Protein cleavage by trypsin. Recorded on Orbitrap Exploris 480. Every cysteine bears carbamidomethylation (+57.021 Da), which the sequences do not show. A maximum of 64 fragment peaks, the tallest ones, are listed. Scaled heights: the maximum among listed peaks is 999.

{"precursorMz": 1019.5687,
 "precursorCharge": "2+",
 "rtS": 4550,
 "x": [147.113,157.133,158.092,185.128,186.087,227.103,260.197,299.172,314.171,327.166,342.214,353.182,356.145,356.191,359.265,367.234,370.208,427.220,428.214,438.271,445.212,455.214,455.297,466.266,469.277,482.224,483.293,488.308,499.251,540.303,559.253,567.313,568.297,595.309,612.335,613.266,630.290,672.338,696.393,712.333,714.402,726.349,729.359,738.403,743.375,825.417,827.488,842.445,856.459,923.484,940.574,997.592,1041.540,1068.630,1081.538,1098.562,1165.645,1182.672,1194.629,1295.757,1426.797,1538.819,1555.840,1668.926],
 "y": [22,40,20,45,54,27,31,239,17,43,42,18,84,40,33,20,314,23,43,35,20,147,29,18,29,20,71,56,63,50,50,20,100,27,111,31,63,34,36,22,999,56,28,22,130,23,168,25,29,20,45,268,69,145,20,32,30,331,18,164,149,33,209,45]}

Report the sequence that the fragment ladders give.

A neutral mass of 2037.123 Da follows from the precursor at m/z 1019.5687 with charge 2+.

y series, C-terminal residue first, counted from water plus a proton (19.018):
y1 147.113: +128.095 = K
y2 260.197: +113.084 = L/I
y3 359.265: +99.068 = V
y4 488.308: +129.043 = E
y6 714.402: +226.094 = maybe E + P; order not shown
y7 827.488: +113.086 = L/I
y8 940.574: +113.086 = L/I
y9 997.592: +57.018 = G
y10 1068.630: +71.038 = A
y11 1182.672: +114.042 = N
y12 1295.757: +113.085 = L/I
y13 1426.797: +131.040 = M
y14 1555.840: +129.043 = E
y15 1668.926: +113.086 = L/I
Gap from the last y ion to MH+: 369.20 = an open gap

b ions in order from the N-terminus, measured from a proton (1.007):
b2 185.128: +184.121 = maybe A + L/I; order not shown
b3 299.172: +114.044 = N
b4 370.208: +71.036 = A
b5 483.293: +113.085 = L/I
b6 612.335: +129.042 = E
b7 743.375: +131.040 = M
b8 856.459: +113.084 = L/I
b10 1041.540: +185.081 = maybe A + N, or G + Q; order not shown
b11 1098.562: +57.022 = G

Result: [184.121]NALEMLNAGLL[226.094]EVLK, incomplete where a mass is shown. L = Leu or Ile.

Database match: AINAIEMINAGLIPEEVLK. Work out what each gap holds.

184.121 = AI (calculated 184.121)
226.094 = PE (calculated 226.095)
Calculated mass 2037.118 Da; observed 2037.123 Da.

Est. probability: 99%
Fragment ions:
m/z 147.113: y1
m/z 260.197: y2
m/z 359.265: y3
m/z 488.308: y4
m/z 714.402: y6
m/z 827.488: y7
m/z 940.574: y8
m/z 997.592: y9
m/z 1068.630: y10
m/z 1182.672: y11
m/z 1295.757: y12
m/z 1426.797: y13
m/z 1555.840: y14
m/z 1668.926: y15
m/z 185.128: b2
m/z 299.172: b3
m/z 370.208: b4
m/z 483.293: b5
m/z 612.335: b6
m/z 743.375: b7
m/z 856.459: b8
m/z 1041.540: b10
m/z 1098.562: b11
m/z 696.393: y6-H2O
m/z 1165.645: y11-NH3
m/z 1538.819: y14-NH3
m/z 353.182: b4-NH3
m/z 466.266: b5-NH3
m/z 595.309: b6-NH3
m/z 726.349: b7-NH3
m/z 1081.538: b11-NH3
m/z 1194.629: b12-NH3
m/z 157.133: a2
m/z 342.214: a4
m/z 455.297: a5
m/z 158.092: internal-NA-CO
m/z 186.087: internal-NA
m/z 227.103: internal-PE
m/z 314.171: internal-AIE
m/z 356.145: internal-PEE
m/z 356.191: internal-INAG
m/z 428.214: internal-NAIE
m/z 445.212: internal-AIEM
m/z 455.214: internal-PEEV
m/z 568.297: internal-PEEVL